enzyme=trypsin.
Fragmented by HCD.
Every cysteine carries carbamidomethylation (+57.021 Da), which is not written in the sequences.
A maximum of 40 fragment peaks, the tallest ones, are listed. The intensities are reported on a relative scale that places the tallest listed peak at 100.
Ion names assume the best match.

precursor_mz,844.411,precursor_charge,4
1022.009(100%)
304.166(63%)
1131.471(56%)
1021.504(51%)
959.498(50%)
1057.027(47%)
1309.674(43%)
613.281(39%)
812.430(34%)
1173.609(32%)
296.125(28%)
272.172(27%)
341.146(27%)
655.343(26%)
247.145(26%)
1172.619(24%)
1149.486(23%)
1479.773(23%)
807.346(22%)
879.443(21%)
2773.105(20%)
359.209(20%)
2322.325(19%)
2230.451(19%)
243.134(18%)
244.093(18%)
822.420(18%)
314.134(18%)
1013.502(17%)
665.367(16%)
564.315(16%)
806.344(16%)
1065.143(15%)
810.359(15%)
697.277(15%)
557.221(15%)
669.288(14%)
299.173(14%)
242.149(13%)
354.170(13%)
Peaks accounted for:
- y17(2+) M+1, 1022.009
- b3, 304.166
- b11-18, 1131.471
- y17(2+), 1021.504
- y7, 959.498
- y18(2+), 1057.027
- y10, 1309.674
- y6, 812.430
- int(PNE), 341.146
- y10(2+), 655.343
- b2, 247.145
- y9, 1172.619
- b11, 1149.486
- y12, 1479.773
- int(EL), 243.134
- int(NE), 244.093
- y5, 665.367
- y4, 564.315
- int(PNETD), 557.221
- int(LAG), 242.149
Assignment: FVGMPNETDGTLAGDLNYGLHNVFFTELFR (90%)
PTMs: none; Formula: C154H224N38O46S; Intensity explained: 63%; Neutral mass: 3373.615 Da; Order not shown by the fragments: F1-V2, M4-T11, G14-Y18, G19-L20, N22-V23, E27-R30